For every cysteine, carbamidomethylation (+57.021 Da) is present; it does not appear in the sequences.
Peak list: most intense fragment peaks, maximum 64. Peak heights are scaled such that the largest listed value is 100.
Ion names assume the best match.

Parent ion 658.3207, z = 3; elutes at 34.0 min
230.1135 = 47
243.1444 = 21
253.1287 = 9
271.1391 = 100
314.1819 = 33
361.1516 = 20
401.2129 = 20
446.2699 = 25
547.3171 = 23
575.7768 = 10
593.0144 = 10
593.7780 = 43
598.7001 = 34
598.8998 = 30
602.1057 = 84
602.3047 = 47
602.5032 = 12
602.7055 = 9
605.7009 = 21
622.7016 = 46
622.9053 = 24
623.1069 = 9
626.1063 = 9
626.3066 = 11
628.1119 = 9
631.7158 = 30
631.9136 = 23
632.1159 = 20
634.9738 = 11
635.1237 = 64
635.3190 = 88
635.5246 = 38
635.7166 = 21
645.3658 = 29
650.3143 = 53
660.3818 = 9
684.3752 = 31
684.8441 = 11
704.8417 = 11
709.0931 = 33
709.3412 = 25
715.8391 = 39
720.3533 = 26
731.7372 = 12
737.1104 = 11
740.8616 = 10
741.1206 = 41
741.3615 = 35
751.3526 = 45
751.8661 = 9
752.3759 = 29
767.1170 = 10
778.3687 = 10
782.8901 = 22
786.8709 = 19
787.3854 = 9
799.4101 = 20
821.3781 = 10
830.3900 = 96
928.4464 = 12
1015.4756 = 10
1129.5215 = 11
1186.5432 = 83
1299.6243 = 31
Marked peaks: 830.3900 [y16^2], 1186.5432 [y11], 650.3143 [y12^2], 230.1135 [internal-SAA], 751.3526 [y14^2], 593.7780 [y11^2], 715.8391 [y13^2], 314.1819 [b2], 1299.6243 [y12], 684.3752 [y6], 446.2699 [y4], 547.3171 [y5], 401.2129 [b3], 799.4101 [y7], 361.1516 [internal-SAAM], 786.8709 [y15^2], 928.4464 [y8], 1129.5215 [y10], 821.3781 [y16-18^2], 1015.4756 [y9], 778.3687 [y15-17^2]
First choice: AK(+114.04)SAAMLGNSEDHTALSR
Conf.: 99%
Other possibilities: nothing close
Mods: a diglycine remnant of ubiquitin on K2
Elemental formula: C79H133N27O30S
Precursor mass error: -1.5 ppm
Share of listed intensity explained: 38%
Bond coverage: 13 of 17
Protein match: Sorting nexin-2 (Snx2, Q9CWK8)
Location: 345-362
Taxon: Mus musculus
Termini: one end was not made by the enzyme
Stretches of unproven order: A1-K2, A15-R18

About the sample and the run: The sample was taken from Mus musculus. Conditions of this sample: material: macrophages; treatment: interleukin-4; extract: K-ε-GG ubiquitin remnant peptide enrichment. The enzyme used for digestion was trypsin. Setup: Q Exactive, HCD.